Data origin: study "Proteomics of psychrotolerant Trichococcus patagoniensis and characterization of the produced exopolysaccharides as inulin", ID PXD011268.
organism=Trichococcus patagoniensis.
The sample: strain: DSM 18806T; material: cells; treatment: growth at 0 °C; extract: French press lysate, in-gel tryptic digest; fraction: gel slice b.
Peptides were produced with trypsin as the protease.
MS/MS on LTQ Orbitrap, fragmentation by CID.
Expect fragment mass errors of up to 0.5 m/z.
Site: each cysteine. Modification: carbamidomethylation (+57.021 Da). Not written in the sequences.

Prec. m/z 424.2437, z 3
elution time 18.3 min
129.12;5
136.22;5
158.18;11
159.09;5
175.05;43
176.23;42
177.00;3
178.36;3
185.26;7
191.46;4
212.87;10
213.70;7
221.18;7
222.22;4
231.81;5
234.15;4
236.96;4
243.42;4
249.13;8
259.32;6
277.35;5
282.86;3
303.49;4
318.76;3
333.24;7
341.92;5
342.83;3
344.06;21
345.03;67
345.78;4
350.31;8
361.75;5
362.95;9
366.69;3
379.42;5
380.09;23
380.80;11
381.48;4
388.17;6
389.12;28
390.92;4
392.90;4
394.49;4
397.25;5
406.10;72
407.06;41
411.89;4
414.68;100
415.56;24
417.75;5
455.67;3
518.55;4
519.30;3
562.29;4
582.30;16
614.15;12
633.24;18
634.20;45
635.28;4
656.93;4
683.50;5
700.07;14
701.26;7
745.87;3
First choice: not identified
Observed mass: 1269.709 Da